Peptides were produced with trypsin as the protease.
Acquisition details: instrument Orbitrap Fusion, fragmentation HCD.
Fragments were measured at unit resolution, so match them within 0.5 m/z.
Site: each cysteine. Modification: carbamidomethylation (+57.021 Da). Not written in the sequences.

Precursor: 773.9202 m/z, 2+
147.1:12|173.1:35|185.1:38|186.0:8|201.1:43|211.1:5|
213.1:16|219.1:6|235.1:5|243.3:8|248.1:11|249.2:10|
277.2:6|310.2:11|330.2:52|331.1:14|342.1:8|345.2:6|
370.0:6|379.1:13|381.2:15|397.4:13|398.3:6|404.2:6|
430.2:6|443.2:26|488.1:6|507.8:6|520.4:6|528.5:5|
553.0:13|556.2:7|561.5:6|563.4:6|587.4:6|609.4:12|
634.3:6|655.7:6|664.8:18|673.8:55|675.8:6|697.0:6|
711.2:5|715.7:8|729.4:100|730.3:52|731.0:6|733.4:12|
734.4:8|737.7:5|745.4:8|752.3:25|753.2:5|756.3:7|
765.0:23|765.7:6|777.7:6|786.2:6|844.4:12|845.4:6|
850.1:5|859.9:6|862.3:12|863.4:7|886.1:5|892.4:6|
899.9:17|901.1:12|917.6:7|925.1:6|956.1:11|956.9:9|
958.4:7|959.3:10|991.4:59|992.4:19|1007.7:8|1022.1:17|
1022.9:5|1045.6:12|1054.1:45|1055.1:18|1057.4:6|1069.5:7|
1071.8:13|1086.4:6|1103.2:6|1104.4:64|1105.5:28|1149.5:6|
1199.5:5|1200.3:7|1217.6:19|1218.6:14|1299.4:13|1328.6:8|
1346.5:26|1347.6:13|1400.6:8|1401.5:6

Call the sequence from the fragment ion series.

The neutral mass is 1545.826 Da for the 2+ precursor at m/z 773.9202.

Here is the y series, read from the C-terminus and starting from water plus a proton (19.018):
y1 147.1: +128.1 = K/Q
y2 248.1: +101.0 = T
y 634.3: +386.2 = an open gap
y 733.4: +99.1 = V
y 862.3: +128.9 = E
y 991.4: +129.1 = E
y 1104.4: +113.0 = L/I
y 1217.6: +113.2 = L/I
y 1346.5: +128.9 = E
From the last y ion to the intact peptide (MH+): 200.3 = a gap consistent with A + E, or L/I + S, or T + V

b series, N-terminal residue first, counted from a proton (1.007):
b2 201.1: +200.1 = a gap consistent with A + E, or L/I + S, or T + V
b3 330.2: +129.1 = E
b4 443.2: +113.0 = L/I
b5 556.2: +113.0 = L/I
b 1069.5: +513.3 = an open gap
b 1299.4: +229.9 = a gap consistent with D + D, or E + T, or M + V
b 1400.6: +101.2 = T
Whole peptide (MH+, less water) minus the last b ion: 128.2 = K/Q

From b 1069.5, y 634.3 and the neutral mass: 156.0 = R

Combined: <gap 200.1>ELLEEVR<gap 229.9>T(K/Q). These steps give only the mass of each gap. L is written for L/I.

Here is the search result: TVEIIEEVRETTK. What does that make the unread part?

Gap 200.1 -> TV (200.116)
Gap 229.9 -> ET (230.090)
Total: 1545.825 Da calculated, 1545.826 Da from the precursor.

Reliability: very high
Ion assignments: [(147.1, "y1"), (173.1, "a2"), (201.1, "b2"), (248.1, "y2"), (330.2, "b3"), (443.2, "b4"), (553.0, "y9(2+)"), (556.2, "b5"), (609.4, "y10(2+)"), (634.3, "y5"), (673.8, "y11(2+)"), (733.4, "y6"), (765.0, "precursor-H2O(2+)"), (844.4, "y7-H2O"), (862.3, "y7"), (863.4, "y7+i"), (991.4, "y8"), (992.4, "y8+i"), (1069.5, "b9"), (1086.4, "y9-H2O"), (1104.4, "y9"), (1105.5, "y9+i"), (1199.5, "y10-H2O"), (1217.6, "y10"), (1218.6, "y10+i"), (1299.4, "b11"), (1328.6, "y11-H2O"), (1346.5, "y11"), (1347.6, "y11+i"), (1400.6, "b12"), (1401.5, "b12+i")]